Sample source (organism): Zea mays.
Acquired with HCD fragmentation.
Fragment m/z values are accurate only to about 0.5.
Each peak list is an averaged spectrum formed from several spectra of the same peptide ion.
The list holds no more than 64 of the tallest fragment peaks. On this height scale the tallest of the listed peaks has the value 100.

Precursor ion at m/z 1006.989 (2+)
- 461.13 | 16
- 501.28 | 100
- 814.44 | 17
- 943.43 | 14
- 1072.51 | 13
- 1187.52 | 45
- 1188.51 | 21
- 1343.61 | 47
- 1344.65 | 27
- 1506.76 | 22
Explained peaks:
| m/z | ion |
|---|---|
| 501.28 | y_5 |
| 814.44 | y_8 +AEL |
| 943.43 | y_9 +E |
| 1072.51 | y_10 +E |
| 1187.52 | y_11 +D |
| 1343.61 | y_13 +GV |
| 1506.76 | y_14 +Y |
| 1188.51 | y_11 isotope |
| 1344.65 | y_13 isotope |
Plausible peptides:
1) LETYYGVDEEAELPSVAK | 90%
Share of listed intensity explained: 95% | Bonds covered: 7 of 17